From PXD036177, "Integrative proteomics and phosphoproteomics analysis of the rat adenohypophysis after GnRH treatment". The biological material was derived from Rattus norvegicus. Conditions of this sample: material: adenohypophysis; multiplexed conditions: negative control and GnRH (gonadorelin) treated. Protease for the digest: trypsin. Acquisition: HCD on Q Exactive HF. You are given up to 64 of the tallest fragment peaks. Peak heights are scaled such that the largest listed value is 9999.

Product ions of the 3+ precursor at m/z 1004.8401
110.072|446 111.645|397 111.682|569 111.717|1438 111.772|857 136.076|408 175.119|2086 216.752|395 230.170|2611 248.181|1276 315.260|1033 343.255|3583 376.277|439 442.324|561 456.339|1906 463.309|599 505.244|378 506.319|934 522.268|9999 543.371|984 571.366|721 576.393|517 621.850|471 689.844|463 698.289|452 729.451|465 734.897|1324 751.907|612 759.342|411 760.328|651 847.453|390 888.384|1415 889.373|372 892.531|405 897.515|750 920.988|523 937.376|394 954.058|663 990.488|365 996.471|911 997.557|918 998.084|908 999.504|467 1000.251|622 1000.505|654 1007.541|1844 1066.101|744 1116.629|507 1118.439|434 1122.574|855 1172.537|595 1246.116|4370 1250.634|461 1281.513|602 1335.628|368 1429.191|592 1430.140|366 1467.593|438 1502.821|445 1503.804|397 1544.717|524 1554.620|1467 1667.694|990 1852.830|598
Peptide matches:
* [+229.1629]-LVEVGTEREPEPQFPFQYDPSYR, 90%
PTMs: a TMT 6/10/11-plex tag on the N-terminus
Elemental formula: C135[13C]4H203N32[15N]O42
Bond coverage: 9 of 22
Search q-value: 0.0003
Protein match: G-protein coupled receptor-associated sorting protein 1 (Gprasp1, Q920R4)
Fragment ions:
110.072|446 [unassigned] 111.645|397 [unassigned] 111.682|569 [unassigned] 111.717|1438 [unassigned] 111.772|857 [unassigned] 136.076|408 [immonium Y] 175.119|2086 [y1] 216.752|395 [unassigned] 230.170|2611 [intact tag] 248.181|1276 [unassigned] 315.260|1033 [a1] 343.255|3583 [b1] 376.277|439 [unassigned] 442.324|561 [b2] 456.339|1906 [unassigned] 463.309|599 [unassigned] 505.244|378 [y4-NH3] 506.319|934 [unassigned] 522.268|9999 [y4] 543.371|984 [a3] 571.366|721 [b3] 576.393|517 [unassigned] 621.850|471 [b9^2+] 689.844|463 [unassigned] 698.289|452 [unassigned] 729.451|465 [unassigned] 734.897|1324 [b11^2+] 751.907|612 [unassigned] 759.342|411 [unassigned] 760.328|651 [unassigned] 847.453|390 [b13^2+] 888.384|1415 [unassigned] 889.373|372 [unassigned] 892.531|405 [unassigned] 897.515|750 [unassigned] 920.988|523 [b14^2+] 937.376|394 [unassigned] 954.058|663 [unassigned] 990.488|365 [unassigned] 996.471|911 [unassigned] 997.557|918 [unassigned] 998.084|908 [unassigned] 999.504|467 [unassigned] 1000.251|622 [unassigned] 1000.505|654 [unassigned] 1007.541|1844 [unassigned] 1066.101|744 [unassigned] 1116.629|507 [unassigned] 1118.439|434 [unassigned] 1122.574|855 [unassigned] 1172.537|595 [y9] 1246.116|4370 [b19^2+] 1250.634|461 [unassigned] 1281.513|602 [unassigned] 1335.628|368 [y22^2+] 1429.191|592 [unassigned] 1430.140|366 [unassigned] 1467.593|438 [unassigned] 1502.821|445 [unassigned] 1503.804|397 [unassigned] 1544.717|524 [y12] 1554.620|1467 [unassigned] 1667.694|990 [unassigned] 1852.830|598 [unassigned]